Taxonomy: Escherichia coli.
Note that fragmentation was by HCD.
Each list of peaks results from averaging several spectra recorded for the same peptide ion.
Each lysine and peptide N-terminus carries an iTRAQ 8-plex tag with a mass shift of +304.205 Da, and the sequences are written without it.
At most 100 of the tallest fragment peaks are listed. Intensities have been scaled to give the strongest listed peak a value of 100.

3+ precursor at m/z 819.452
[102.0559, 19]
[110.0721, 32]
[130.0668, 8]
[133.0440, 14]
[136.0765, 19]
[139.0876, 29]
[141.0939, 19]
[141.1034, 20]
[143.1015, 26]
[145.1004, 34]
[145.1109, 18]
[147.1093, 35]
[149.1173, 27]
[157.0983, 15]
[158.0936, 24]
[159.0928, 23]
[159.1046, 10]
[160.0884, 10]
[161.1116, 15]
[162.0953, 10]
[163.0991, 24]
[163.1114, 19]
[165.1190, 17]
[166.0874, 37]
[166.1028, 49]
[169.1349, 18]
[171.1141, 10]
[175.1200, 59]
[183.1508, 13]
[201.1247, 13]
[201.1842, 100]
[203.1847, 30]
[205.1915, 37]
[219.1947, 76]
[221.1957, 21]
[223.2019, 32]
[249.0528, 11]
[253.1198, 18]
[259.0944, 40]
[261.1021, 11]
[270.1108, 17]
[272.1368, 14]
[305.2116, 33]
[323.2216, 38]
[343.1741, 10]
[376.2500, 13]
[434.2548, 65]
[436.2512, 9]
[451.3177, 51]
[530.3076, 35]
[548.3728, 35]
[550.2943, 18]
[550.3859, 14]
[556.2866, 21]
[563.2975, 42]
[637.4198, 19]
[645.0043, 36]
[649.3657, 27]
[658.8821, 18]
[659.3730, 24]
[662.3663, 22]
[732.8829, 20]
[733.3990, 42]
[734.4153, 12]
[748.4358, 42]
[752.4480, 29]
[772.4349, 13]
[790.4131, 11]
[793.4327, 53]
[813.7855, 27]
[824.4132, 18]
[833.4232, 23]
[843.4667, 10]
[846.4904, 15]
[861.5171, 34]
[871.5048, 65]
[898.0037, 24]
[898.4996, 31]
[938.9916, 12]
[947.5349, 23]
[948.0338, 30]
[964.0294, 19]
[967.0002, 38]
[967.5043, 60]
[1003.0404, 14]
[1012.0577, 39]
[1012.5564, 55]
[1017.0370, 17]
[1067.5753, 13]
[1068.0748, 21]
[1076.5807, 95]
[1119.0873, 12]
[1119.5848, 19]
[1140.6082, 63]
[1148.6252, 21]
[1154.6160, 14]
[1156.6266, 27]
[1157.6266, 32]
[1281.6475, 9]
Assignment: EEVAINSLRPGDVIEVAAGGR (0.99)
Modifications: only the fixed ones
Chemical formula: C98[13C]7H178N31[15N]O35
From protein: Zinc/cadmium/lead-transporting P-type ATPase (zntA, P37617)
Fragment annotation: 102.0559 (immonium E), 158.0936 (y1-NH3), 175.1200 (y1), 270.1108 (int PGD), 272.1368 (y3-NH3), 305.2116 (cleaved tag), 343.1741 (y4-NH3), 434.2548 (b1), 436.2512 (y9^2+), 530.3076 (y6), 563.2975 (b2), 658.8821 (b9^2+), 659.3730 (b9^2+ 13C), 662.3663 (b3), 733.3990 (b4), 772.4349 (y8), 793.4327 (b12^2+), 813.7855 (precursor-NH3^3+), 846.4904 (b5), 871.5048 (y9), 898.0037 (y18^2+), 898.4996 (y18^2+ 13C), 947.5349 (y19^2+), 948.0338 (y19^2+ 13C), 964.0294 (b15^2+), 1003.0404 (y20-H2O^2+), 1012.0577 (y20^2+), 1012.5564 (y20^2+ 13C), 1140.6082 (y12)